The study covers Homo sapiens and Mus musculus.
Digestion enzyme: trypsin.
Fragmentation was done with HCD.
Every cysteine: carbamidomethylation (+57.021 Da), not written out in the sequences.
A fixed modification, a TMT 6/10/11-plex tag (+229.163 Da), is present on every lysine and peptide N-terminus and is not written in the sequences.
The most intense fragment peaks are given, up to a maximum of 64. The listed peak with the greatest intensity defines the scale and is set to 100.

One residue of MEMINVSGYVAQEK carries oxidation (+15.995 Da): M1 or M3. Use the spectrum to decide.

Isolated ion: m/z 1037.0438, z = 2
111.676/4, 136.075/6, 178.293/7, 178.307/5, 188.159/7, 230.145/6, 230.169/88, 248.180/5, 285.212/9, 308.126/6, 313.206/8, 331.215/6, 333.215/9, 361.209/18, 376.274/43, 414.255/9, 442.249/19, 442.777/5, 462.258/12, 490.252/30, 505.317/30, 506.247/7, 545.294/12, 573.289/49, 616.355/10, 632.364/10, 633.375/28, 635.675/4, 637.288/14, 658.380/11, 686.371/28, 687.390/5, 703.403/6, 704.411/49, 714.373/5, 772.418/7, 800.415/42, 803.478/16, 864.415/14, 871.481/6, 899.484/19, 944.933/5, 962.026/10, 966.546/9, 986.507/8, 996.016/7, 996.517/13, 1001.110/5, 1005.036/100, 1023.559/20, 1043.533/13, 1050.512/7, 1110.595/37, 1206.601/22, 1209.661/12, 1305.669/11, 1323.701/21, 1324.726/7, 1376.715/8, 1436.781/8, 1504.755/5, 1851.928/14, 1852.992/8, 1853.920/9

The signal assigned to b1 at 361.209 and b2 at 490.252 is compatible with M3 and not with M1. The site of modification is M3; the peptide is MEM[+15.9949]INVSGYVAQEK.

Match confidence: near certain, 98%
Matched peaks:
- 136.08: imm Y
- 230.17: intact tag
- 308.13: int. SGY
- 333.22: a1
- 361.21: b1
- 376.27: y1
- 462.26: a2
- 490.25: b2
- 505.32: y2
- 573.29: b3-CH4SO
- 616.36: y3-NH3
- 633.38: y3
- 637.29: b3
- 686.37: b4-CH4SO
- 687.39: y4-NH3
- 704.41: y4
- 800.42: b5-CH4SO
- 803.48: y5
- 864.42: b5
- 899.48: b6-CH4SO
- 966.55: y6
- 986.51: b7-CH4SO
- 1005.04: precursor-CH4SO++
- 1023.56: y7
- 1043.53: b8-CH4SO
- 1050.51: b7
- 1110.60: y8
- 1206.60: b9-CH4SO
- 1209.66: y9
- 1305.67: b10-CH4SO
- 1323.70: y10
- 1436.78: y11
- 1504.76: b12-CH4SO